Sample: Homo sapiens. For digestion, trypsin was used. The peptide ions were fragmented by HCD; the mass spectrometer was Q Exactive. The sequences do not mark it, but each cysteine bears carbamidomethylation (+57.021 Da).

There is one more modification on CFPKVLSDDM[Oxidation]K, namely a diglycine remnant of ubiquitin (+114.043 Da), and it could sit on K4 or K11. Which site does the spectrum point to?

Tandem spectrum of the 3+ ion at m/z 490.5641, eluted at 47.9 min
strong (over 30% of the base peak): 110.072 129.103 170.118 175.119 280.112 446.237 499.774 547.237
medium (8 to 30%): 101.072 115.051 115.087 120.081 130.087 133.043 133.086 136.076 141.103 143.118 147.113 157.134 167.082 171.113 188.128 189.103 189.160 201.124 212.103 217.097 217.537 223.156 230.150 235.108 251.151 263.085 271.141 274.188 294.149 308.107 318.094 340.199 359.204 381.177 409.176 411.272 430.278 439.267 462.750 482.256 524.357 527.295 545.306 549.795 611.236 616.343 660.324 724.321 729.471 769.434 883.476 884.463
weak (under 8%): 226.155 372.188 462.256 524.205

The answer is K4, corresponding to CFPK[GG]VLSDDM[Oxidation]K. y(1) at 147.113, y(2) at 294.149 and y(5) at 611.236: consistent with K4, not with K11.

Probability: 0.99
Peak annotations:
imm(F)	120.081
y(1)-H2O	129.103
y(1)-NH3	130.087
a(1)	133.043
y(1)	147.113
y(2)-CH4SO	230.150
a(2)	280.112
y(2)	294.149
b(2)	308.107
int SDD	318.094
y(3)	409.176
int PK[GG]V	439.267
y(4)	524.205
y(5)-CH4SO	547.237
y(5)	611.236
y(6)-CH4SO	660.324
y(6)	724.321